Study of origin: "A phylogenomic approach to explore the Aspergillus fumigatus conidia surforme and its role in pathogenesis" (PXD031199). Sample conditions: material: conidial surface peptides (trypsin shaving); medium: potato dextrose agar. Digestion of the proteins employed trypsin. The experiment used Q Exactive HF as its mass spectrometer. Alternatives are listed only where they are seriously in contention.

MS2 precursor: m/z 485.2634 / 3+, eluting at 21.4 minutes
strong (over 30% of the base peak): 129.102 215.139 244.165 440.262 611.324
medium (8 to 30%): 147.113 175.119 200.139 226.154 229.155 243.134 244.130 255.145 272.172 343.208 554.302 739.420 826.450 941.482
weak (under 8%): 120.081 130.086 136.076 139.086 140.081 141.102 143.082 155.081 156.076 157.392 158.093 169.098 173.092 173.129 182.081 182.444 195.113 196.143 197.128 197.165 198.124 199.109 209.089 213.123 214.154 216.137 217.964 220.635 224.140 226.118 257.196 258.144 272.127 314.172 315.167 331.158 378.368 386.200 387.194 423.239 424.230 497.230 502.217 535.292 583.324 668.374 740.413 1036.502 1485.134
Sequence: LEAAKDSKGNPAPR
ID confidence: confident
PTMs: none
Chemical formula: C61H104N20O21
Mass error: -0.1 ppm
Matched intensity: 52%
Cleavages seen: 12 of 13
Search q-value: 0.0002
Neutral mass: 1452.768 Da
Stretches of unproven order: L1-E2
Matched peaks: y(4) = 440.262, a(2) = 215.139, y(6) = 611.324, b(2) = 243.134, y(9) = 941.482, y(8) = 826.450, y(2) = 272.172, y(2)-NH3 = 255.145, y(1) = 175.119, KD internal = 244.130, y(5) = 554.302, y(3) = 343.208, y(7) = 739.420, AK internal = 200.139, b(3) = 314.172, PA-CO internal = 141.102, AAKD internal = 386.200, PA internal = 169.098, y(4)++ = 220.635, y(1)-NH3 = 158.093, KDS internal = 331.158, y(10)++ = 535.292, AKD internal = 315.167, AA internal = 143.082, y(4)-NH3 = 423.239